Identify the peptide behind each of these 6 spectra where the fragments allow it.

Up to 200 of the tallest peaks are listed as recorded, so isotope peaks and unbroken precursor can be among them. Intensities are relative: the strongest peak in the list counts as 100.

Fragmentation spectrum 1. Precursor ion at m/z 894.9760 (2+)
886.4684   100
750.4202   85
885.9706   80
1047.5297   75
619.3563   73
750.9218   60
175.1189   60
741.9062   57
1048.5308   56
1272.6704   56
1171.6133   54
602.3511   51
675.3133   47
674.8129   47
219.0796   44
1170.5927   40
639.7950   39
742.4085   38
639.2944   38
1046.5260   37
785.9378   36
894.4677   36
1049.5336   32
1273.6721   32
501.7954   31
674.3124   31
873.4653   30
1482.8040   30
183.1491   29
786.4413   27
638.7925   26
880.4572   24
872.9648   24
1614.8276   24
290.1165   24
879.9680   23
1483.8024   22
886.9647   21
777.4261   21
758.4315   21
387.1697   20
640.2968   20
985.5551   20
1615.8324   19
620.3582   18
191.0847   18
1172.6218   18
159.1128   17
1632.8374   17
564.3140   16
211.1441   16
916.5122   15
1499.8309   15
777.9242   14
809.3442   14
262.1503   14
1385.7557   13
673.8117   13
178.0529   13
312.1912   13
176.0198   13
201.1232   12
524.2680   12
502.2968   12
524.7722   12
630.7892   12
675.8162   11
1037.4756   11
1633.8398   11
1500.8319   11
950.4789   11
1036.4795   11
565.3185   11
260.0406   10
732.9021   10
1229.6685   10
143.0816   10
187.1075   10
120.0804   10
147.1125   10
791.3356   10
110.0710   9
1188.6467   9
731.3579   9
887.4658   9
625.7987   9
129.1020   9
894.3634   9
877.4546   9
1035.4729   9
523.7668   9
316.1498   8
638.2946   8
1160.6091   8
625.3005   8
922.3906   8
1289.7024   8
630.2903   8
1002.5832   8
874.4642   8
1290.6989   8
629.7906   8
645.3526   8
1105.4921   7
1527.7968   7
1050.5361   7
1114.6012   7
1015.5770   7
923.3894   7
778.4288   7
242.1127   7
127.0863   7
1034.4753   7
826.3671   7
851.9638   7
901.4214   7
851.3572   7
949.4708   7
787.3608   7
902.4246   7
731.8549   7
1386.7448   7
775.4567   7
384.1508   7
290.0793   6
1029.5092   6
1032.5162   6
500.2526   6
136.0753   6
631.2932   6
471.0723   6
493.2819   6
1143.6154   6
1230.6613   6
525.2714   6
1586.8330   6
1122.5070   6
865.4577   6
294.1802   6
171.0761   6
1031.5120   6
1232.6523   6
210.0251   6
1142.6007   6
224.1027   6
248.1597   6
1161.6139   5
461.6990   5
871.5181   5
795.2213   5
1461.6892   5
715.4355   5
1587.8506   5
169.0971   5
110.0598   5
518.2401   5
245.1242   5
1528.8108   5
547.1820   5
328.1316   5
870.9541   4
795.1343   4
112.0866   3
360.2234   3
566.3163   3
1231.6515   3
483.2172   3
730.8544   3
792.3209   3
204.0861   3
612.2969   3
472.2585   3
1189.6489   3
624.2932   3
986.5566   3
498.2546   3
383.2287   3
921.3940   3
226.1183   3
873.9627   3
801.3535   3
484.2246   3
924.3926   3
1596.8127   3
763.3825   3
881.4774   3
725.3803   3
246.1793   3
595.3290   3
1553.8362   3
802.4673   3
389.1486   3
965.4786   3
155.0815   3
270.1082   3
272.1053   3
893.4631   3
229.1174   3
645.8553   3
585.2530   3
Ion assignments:
- 175.1189: y1
- 262.1503: y2
- 619.3563: y5
- 775.4567: y6
- 1002.5832: y8
- 501.7954: y8^2
- 1188.6467: y10
- 1289.7024: y11
- 645.3526: y11^2
- 1499.8309: y13
- 750.4202: y13^2
- 785.9378: y14^2
- 219.0796: b2
- 290.1165: b3
- 387.1697: b4
- 500.2526: b5
- 787.3608: b8
- 1170.5927: b11
- 1527.7968: b14
- 1614.8276: b15
- 245.1242: y2-17
- 758.4315: y6-17
- 871.5181: y7-17
- 985.5551: y8-17
- 493.2819: y8-17^2
- 1114.6012: y9-17
- 1171.6133: y10-17
- 1272.6704: y11-17
- 1385.7557: y12-17
- 1482.8040: y13-17
- 741.9062: y13-17^2
- 1553.8362: y14-17
- 777.4261: y14-17^2
- 272.1053: b3-18
- 1596.8127: b15-18
- 191.0847: a2
- 472.2585: a5
- 1142.6007: a11
- 1586.8330: a15
- 885.9706: p-18^2
- 886.4684: p-17^2
- 169.0971: int. AP
- 183.1491: int. PI-28
- 201.1232: int. IS
- 211.1441: int. PI
- 294.1802: int. PIT-18
- 312.1912: int. PIT
- 383.2287: int. APIT
- 498.2546: int. PITGE
- 612.2969: int. PITGEN
- 112.0866: Imm-R-17
- 120.0804: Imm-F
- 502.2968: y8^2 M+1
- 620.3582: y5 M+1
- 645.8553: y11^2 M+1
- 742.4085: y13-17^2 M+1
- 750.9218: y13^2 M+1
- 777.9242: y14-17^2 M+1
- 778.4288: y14-17^2 M+2
- 786.4413: y14^2 M+1
- 886.9647: p-17^2 M+1
- 887.4658: p-17^2 M+2
- 986.5566: y8-17 M+1
- 1172.6218: y10-17 M+1
- 1189.6489: y10 M+1
- 1273.6721: y11-17 M+1
- 1290.6989: y11 M+1
- 1483.8024: y13-17 M+1
- 1500.8319: y13 M+1
- 1528.8108: b14 M+1
- 1615.8324: b15 M+1
First choice: SMAPITGENIRPFISR (very strong, 99%)
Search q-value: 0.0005
Species: Homo sapiens
Specificity: one end was not made by the enzyme
Residues the ladder does not order: S1-M2, G7-E8, N9-I10, P12-I14

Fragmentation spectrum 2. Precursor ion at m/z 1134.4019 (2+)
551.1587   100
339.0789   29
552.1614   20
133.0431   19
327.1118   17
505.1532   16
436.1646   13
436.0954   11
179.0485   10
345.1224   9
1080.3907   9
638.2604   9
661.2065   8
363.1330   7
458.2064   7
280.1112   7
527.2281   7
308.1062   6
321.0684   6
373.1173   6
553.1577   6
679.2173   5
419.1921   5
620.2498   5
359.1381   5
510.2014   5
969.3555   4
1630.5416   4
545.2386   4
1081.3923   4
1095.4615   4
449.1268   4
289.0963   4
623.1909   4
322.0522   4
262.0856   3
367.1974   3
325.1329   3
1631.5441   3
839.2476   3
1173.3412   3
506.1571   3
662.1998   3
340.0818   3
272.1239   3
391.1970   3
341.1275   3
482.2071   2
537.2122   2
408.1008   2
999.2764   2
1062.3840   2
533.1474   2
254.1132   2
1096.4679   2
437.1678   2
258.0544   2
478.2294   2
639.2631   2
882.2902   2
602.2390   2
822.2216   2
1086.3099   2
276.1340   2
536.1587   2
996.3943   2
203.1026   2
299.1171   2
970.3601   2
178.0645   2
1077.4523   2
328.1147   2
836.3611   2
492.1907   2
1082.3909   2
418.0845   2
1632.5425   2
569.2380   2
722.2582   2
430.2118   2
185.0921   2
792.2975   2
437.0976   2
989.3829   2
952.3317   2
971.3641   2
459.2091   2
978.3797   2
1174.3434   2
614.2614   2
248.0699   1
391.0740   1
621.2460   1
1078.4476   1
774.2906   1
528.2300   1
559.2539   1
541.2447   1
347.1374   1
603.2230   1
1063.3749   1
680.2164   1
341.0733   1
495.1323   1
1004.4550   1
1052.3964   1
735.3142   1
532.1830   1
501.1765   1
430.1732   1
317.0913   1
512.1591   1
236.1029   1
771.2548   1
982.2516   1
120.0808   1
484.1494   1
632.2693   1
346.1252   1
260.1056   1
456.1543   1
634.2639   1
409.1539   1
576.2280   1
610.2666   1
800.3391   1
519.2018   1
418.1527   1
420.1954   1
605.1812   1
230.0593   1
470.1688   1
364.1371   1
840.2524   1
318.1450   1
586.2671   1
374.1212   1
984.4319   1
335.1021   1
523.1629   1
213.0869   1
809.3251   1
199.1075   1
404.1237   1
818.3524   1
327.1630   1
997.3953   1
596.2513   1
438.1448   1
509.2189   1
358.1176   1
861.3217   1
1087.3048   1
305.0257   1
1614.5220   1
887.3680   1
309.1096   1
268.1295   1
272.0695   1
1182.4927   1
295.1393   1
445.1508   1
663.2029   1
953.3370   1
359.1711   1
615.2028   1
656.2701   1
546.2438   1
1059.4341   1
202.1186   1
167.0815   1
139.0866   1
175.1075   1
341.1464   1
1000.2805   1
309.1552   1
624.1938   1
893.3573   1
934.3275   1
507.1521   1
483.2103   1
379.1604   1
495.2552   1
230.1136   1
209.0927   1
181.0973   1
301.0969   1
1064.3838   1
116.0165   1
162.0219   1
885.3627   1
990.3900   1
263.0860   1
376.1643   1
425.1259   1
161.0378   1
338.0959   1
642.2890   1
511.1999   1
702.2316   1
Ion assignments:
- 179.0485: y1
- 339.0789: y2
- 551.1587: y4
- 679.2173: y5
- 839.2476: y6
- 999.2764: y7
- 1086.3099: y8
- 1173.3412: y9
- 1630.5416: y13
- 203.1026: b2
- 363.1330: b3
- 510.2014: b4
- 638.2604: b5
- 735.3142: b6
- 836.3611: b7
- 996.3943: b8
- 1095.4615: b9
- 1182.4927: b10
- 161.0378: y1-18
- 321.0684: y2-18
- 436.0954: y3-18
- 533.1474: y4-18
- 661.2065: y5-18
- 822.2216: y6-17
- 982.2516: y7-17
- 185.0921: b2-18
- 345.1224: b3-18
- 492.1907: b4-18
- 620.2498: b5-18
- 818.3524: b7-18
- 978.3797: b8-18
- 1077.4523: b9-18
- 175.1075: a2
- 482.2071: a4
- 610.2666: a5
- 181.0973: int. PT-18
- 199.1075: int. PT
- 213.0869: int. PS(+27.99)
- 230.0593: int. SC(+57.02)-18
- 248.0699: int. SC(+57.02)
- 260.1056: int. C(+57.02)V
- 262.0856: int. TC(+57.02)
- 276.1340: int. FQ
- 280.1112: int. C(+57.02)F-28
- 289.0963: int. C(+57.02)Q
- 308.1062: int. C(+57.02)F
- 317.0913: int. SSC(+57.02)-18
- 335.1021: int. SSC(+57.02)
- 341.1275: int. PTC(+57.02)-18
- 341.1464: int. QPS(+27.99)
- 347.1374: int. C(+57.02)VS
- 359.1381: int. PTC(+57.02)
- 373.1173: int. PS(+27.99)C(+57.02)
- 408.1008: int. SC(+57.02)C(+57.02)
- 409.1539: int. TC(+57.02)F
- 436.1646: int. C(+57.02)FQ
- 449.1268: int. C(+57.02)C(+57.02)Q
- 458.2064: int. PTC(+57.02)V
- 495.1323: int. SSC(+57.02)C(+57.02)
- 501.1765: int. C(+57.02)QPS(+27.99)
- 536.1587: int. SC(+57.02)C(+57.02)Q
- 537.2122: int. TC(+57.02)FQ
- 545.2386: int. PTC(+57.02)VS
- 632.2693: int. PTC(+57.02)VSS
- 120.0808: Imm-F
- 133.0431: Imm-C(cam)
- 263.0860: int. TC(+57.02) M+1
- 309.1096: int. C(+57.02)F M+1
- 340.0818: y2 M+1
- 346.1252: b3-18 M+1
- 364.1371: b3 M+1
- 374.1212: int. PS(+27.99)C(+57.02) M+1
- 437.0976: y3-18 M+1
- 437.1678: int. C(+57.02)FQ M+1
- 459.2091: int. PTC(+57.02)V M+1
- 483.2103: a4 M+1
- 511.1999: b4 M+1
- 546.2438: int. PTC(+57.02)VS M+1
- 552.1614: y4 M+1
- 639.2631: b5 M+1
- 680.2164: y5 M+1
- 840.2524: y6 M+1
- 997.3953: b8 M+1
- 1000.2805: y7 M+1
- 1078.4476: b9-18 M+1
- 1087.3048: y8 M+1
- 1096.4679: b9 M+1
- 1174.3434: y9 M+1
- 1631.5441: y13 M+1
- 1632.5425: y13 M+2
First choice: TTC(+57.02)FQPTC(+57.02)VSSC(+57.02)C(+57.02)QPS(+27.99)C(+57.02)C(+57.02) (strong, 85%); else none of these (very weak, 15%)
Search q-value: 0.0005
Residues the ladder does not order: P15-S16

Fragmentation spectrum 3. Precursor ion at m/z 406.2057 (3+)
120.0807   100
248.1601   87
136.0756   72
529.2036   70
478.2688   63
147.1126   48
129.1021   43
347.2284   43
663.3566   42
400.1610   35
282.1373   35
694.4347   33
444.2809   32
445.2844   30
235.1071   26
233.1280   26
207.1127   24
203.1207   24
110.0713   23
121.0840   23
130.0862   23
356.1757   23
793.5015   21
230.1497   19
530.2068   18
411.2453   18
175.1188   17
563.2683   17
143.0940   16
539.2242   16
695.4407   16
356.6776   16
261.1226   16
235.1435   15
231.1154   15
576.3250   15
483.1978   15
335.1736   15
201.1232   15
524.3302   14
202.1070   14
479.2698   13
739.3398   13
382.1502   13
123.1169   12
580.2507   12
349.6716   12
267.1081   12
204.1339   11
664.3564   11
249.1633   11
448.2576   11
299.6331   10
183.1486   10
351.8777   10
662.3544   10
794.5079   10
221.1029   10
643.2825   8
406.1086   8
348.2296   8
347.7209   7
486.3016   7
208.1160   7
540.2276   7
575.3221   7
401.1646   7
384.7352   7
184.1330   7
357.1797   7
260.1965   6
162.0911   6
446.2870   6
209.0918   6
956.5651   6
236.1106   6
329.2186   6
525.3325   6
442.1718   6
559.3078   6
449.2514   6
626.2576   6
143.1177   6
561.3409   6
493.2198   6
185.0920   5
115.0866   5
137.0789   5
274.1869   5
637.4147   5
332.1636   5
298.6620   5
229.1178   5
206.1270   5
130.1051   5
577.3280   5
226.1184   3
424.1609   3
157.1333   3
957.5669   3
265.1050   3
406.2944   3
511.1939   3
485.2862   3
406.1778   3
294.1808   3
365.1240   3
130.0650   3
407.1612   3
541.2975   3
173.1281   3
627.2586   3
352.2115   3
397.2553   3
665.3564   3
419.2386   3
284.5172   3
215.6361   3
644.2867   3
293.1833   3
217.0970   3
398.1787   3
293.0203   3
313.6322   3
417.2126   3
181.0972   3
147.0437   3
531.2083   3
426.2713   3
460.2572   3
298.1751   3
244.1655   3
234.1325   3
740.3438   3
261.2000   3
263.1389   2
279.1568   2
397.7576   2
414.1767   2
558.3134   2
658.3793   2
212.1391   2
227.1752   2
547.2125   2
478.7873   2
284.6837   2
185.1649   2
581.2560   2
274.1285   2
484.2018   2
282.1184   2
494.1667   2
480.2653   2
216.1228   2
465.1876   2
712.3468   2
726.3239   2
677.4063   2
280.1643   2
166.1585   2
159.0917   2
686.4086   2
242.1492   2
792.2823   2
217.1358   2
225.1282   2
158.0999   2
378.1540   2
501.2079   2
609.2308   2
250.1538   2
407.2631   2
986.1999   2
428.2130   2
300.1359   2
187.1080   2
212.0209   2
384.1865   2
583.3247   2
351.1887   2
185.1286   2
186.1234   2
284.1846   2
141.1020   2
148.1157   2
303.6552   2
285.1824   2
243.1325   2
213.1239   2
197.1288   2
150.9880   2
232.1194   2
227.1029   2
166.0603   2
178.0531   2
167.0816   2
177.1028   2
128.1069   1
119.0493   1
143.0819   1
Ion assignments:
- 147.1126: y1
- 248.1601: y2
- 347.2284: y3
- 478.2688: y4
- 400.1610: b3
- 529.2036: b4
- 265.1050: b4^2
- 626.2576: b5
- 313.6322: b5^2
- 739.3398: b6
- 129.1021: y1-18
- 130.0862: y1-17
- 230.1497: y2-18
- 329.2186: y3-18
- 460.2572: y4-18
- 382.1502: b3-18
- 511.1939: b4-18
- 235.1071: a2
- 501.2079: a4
- 332.1636: int. MVT
- 414.1767: int. FHT(+27.99)
- 110.0713: Imm-H
- 120.0807: Imm-F
- 121.0840: Imm-F M+1
- 130.1051: y1-18 M+1
- 148.1157: y1 M+1
- 236.1106: a2 M+1
- 249.1633: y2 M+1
- 348.2296: y3 M+1
- 401.1646: b3 M+1
- 479.2698: y4 M+1
- 530.2068: b4 M+1
- 531.2083: b4 M+2
- 627.2586: b5 M+1
- 740.3438: b6 M+1
First choice: DFHT(+27.99)PIMVTK (strong, 90%)
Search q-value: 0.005
Species: Homo sapiens
Residues the ladder does not order: D1-H3

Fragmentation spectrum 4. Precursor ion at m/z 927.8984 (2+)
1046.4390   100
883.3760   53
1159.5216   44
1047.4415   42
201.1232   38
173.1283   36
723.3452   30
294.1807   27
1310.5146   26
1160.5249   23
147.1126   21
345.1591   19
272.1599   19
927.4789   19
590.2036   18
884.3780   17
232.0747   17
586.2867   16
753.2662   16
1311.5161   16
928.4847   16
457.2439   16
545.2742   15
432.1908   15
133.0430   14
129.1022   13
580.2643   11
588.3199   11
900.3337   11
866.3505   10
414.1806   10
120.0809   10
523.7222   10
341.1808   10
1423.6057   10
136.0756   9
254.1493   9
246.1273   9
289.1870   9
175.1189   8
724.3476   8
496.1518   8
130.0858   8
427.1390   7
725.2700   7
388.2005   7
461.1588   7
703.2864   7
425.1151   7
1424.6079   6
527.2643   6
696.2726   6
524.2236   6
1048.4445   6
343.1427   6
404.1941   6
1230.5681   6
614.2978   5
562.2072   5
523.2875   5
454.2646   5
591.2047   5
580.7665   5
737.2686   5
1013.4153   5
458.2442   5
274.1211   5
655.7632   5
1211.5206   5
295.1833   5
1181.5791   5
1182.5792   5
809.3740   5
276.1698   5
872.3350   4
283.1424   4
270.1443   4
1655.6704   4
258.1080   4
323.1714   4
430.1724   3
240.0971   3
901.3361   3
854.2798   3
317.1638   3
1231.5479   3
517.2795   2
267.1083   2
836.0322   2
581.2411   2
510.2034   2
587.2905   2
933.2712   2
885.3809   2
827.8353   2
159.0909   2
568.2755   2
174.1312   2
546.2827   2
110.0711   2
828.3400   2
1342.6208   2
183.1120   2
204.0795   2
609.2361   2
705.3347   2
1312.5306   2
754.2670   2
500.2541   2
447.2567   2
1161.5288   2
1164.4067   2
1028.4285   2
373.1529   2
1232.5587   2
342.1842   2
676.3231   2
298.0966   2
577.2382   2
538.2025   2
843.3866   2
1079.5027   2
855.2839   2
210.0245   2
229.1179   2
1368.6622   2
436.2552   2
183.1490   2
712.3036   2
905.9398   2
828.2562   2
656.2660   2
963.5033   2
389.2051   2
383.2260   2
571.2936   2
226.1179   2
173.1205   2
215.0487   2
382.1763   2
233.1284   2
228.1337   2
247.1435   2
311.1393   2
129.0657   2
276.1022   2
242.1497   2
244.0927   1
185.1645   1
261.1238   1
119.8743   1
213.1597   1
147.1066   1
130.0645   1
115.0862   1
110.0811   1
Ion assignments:
- 147.1126: y1
- 294.1807: y2
- 457.2439: y3
- 586.2867: y4
- 723.3452: y5
- 883.3760: y6
- 1046.4390: y7
- 523.7222: y7^2
- 1159.5216: y8
- 580.2643: y8^2
- 1310.5146: y9
- 655.7632: y9^2
- 1423.6057: y10
- 712.3036: y10^2
- 827.8353: y12^2
- 201.1232: b2
- 272.1599: b3
- 432.1908: b4
- 545.2742: b5
- 696.2726: b6
- 129.1022: y1-18
- 130.0858: y1-17
- 276.1698: y2-18
- 568.2755: y4-18
- 705.3347: y5-18
- 866.3505: y6-17
- 1028.4285: y7-18
- 183.1120: b2-18
- 254.1493: b3-18
- 414.1806: b4-18
- 527.2643: b5-18
- 173.1283: a2
- 404.1941: a4
- 517.2795: a5
- 204.0795: int. AC(+57.02)-28
- 232.0747: int. AC(+57.02)
- 246.1273: int. C(+57.02)L-28
- 267.1083: int. HE
- 274.1211: int. C(+57.02)L
- 283.1424: int. YF-28
- 298.0966: int. C(+57.02)H
- 311.1393: int. YF
- 345.1591: int. LAC(+57.02)
- 425.1151: int. C(+57.02)LC(+47.98)
- 427.1390: int. C(+57.02)HE
- 430.1724: int. HEY
- 458.2442: int. LAC(+57.02)L
- 461.1588: int. YC(+57.02)H
- 496.1518: int. AC(+57.02)LC(+47.98)
- 538.2025: int. C(+57.02)LC(+47.98)L
- 577.2382: int. HEYF
- 590.2036: int. YC(+57.02)HE
- 110.0711: Imm-H
- 120.0809: Imm-F
- 133.0430: Imm-C(cam)
- 136.0756: Imm-Y
- 174.1312: a2 M+1
- 295.1833: y2 M+1
- 524.2236: y7^2 M+1
- 546.2827: b5 M+1
- 580.7665: y8^2 M+1
- 587.2905: y4 M+1
- 591.2047: int. YC(+57.02)HE M+1
- 656.2660: y9^2 M+1
- 724.3476: y5 M+1
- 828.3400: y12^2 M+1
- 884.3780: y6 M+1
- 885.3809: y6 M+2
- 1047.4415: y7 M+1
- 1048.4445: y7 M+2
- 1160.5249: y8 M+1
- 1161.5288: y8 M+2
- 1311.5161: y9 M+1
- 1312.5306: y9 M+2
- 1424.6079: y10 M+1
First choice: SLAC(+57.02)LC(+47.98)LYC(+57.02)HEYFK (strong, 90%)
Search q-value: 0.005
Species: Homo sapiens
Residues the ladder does not order: S1-L2

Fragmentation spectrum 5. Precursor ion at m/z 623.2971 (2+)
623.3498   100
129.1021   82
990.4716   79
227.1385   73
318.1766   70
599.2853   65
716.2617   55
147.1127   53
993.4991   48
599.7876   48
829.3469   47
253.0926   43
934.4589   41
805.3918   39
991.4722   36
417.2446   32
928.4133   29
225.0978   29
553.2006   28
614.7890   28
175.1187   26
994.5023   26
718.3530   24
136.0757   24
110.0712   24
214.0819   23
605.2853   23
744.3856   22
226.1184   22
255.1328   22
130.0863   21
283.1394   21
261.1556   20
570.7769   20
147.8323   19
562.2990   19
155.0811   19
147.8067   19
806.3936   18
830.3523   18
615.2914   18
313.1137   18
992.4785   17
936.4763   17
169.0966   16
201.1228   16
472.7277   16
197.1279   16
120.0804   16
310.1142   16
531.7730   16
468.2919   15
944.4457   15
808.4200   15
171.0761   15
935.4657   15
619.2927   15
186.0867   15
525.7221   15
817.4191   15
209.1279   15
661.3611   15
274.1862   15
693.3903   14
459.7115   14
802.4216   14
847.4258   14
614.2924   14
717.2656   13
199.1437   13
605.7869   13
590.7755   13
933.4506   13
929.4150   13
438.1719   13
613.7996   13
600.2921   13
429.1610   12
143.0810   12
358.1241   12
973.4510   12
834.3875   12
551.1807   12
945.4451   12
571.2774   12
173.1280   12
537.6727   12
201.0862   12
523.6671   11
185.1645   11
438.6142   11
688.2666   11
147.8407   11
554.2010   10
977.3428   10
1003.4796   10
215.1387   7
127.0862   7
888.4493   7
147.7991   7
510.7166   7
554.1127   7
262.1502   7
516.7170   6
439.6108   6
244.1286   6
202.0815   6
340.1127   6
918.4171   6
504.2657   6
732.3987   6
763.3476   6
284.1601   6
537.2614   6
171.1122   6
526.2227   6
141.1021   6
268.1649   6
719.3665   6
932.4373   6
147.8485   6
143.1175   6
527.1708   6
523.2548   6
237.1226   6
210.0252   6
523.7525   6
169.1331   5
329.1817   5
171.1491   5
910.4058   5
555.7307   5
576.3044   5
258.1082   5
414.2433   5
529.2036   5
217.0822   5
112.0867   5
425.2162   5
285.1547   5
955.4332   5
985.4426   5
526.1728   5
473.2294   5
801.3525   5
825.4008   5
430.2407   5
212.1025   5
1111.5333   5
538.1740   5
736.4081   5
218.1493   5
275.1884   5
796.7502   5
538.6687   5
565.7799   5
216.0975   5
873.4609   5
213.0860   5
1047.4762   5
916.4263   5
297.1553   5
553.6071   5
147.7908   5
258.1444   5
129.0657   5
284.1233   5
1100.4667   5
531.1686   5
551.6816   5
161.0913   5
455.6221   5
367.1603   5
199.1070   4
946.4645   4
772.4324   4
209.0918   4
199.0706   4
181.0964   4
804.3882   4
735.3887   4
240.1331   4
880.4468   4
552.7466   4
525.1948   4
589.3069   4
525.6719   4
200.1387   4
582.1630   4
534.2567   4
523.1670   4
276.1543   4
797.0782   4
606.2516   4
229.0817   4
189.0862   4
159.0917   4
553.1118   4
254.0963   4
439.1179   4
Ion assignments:
- 147.1127: y1
- 261.1556: y2
- 318.1766: y3
- 417.2446: y4
- 693.3903: y6
- 808.4200: y7
- 936.4763: y8
- 993.4991: y9
- 565.7799: y10^2
- 253.0926: b2
- 310.1142: b3
- 438.1719: b4
- 553.2006: b5
- 716.2617: b6
- 829.3469: b7
- 928.4133: b8
- 985.4426: b9
- 129.1021: y1-18
- 130.0863: y1-17
- 244.1286: y2-17
- 910.4058: b8-18
- 225.0978: a2
- 688.2666: a6
- 801.3525: a7
- 614.2924: p-18^2
- 110.0712: Imm-H
- 136.0757: Imm-Y
- 254.0963: b2 M+1
- 554.2010: b5 M+1
- 717.2656: b6 M+1
- 830.3523: b7 M+1
- 929.4150: b8 M+1
- 994.5023: y9 M+1
First choice: S(+27.99)HGQDYLVGNK (weak, 45%); else (+27.99)-SHGQDYLVGNK (weak, 40%)
Positional isomers that this scan does not fully resolve.

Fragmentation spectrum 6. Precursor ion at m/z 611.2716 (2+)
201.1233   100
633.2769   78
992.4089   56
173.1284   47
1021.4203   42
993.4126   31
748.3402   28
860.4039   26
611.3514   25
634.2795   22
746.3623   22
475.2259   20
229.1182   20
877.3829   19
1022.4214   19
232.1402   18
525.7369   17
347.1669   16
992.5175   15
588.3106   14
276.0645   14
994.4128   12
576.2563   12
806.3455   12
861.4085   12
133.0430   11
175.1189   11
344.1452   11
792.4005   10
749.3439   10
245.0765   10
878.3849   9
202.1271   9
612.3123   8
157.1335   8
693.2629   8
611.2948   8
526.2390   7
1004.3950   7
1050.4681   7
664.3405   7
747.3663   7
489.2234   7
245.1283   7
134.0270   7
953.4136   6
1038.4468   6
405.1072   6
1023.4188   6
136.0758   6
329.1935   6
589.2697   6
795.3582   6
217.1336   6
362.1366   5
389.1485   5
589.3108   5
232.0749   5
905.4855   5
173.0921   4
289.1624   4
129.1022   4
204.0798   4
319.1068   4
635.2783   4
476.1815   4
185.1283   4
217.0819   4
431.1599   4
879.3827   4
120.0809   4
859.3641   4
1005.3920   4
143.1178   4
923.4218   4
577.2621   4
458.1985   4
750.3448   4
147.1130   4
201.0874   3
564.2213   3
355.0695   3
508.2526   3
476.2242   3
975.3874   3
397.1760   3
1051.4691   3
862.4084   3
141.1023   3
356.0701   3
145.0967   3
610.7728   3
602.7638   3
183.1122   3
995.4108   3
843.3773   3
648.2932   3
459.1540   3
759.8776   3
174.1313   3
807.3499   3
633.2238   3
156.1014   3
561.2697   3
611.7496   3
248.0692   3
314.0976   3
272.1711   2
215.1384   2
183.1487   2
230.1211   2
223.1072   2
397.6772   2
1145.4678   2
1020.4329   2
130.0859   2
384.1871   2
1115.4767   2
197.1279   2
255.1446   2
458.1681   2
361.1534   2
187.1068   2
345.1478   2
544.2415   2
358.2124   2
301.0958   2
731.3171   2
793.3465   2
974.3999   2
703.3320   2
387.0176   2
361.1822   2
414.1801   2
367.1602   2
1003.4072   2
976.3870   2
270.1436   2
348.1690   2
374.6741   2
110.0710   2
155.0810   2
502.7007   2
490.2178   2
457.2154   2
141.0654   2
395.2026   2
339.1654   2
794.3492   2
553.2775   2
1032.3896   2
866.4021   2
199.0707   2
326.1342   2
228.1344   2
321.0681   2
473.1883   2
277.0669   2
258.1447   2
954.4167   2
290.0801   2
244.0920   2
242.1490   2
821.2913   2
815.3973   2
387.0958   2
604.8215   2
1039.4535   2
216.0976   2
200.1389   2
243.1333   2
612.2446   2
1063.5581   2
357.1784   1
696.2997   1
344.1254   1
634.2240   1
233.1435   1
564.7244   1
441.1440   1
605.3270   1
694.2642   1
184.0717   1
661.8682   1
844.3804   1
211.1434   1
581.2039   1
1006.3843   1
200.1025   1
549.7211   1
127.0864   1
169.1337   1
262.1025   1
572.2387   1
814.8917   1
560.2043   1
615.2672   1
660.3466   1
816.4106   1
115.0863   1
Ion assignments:
- 175.1189: y1
- 272.1711: y2
- 329.1935: y3
- 489.2234: y4
- 576.2563: y5
- 633.2769: y6
- 746.3623: y7
- 1021.4203: y9
- 201.1233: b2
- 361.1534: b3
- 476.1815: b4
- 589.2697: b5
- 255.1446: y2-17
- 615.2672: y6-18
- 843.3773: y8-18
- 1003.4072: y9-18
- 1004.3950: y9-17
- 502.7007: y9-17^2
- 183.1122: b2-18
- 458.1681: b4-18
- 459.1540: b4-17
- 572.2387: b5-17
- 173.1284: a2
- 561.2697: a5
- 602.7638: p-17^2
- 258.1447: int. LGS
- 389.1485: int. LC(+57.02)N(+0.98)
- 133.0430: Imm-C(cam)
- 174.1313: a2 M+1
- 202.1271: b2 M+1
- 577.2621: y5 M+1
- 634.2795: y6 M+1
- 635.2783: y6 M+2
- 747.3663: y7 M+1
- 844.3804: y8-18 M+1
- 1005.3920: y9-17 M+1
- 1022.4214: y9 M+1
- 1023.4188: y9 M+2
First choice: SLC(+57.02)N(+0.98)LGSC(+57.02)GPR (very strong, 99%)
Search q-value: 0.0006
Species: Homo sapiens
Residues the ladder does not order: S1-L2

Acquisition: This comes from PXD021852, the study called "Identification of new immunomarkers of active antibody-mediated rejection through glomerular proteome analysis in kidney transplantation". Taxonomy: Homo sapiens. Glomeruli were laser-microdissected from formalin-fixed kidney allograft biopsies to characterise the glomerular proteome of active and chronic active antibody-mediated rejection compared with stable graft controls. Each biopsy was analysed in duplicate by label-free proteomics. enzyme=trypsin. Instrument of acquisition: Orbitrap Fusion Lumos.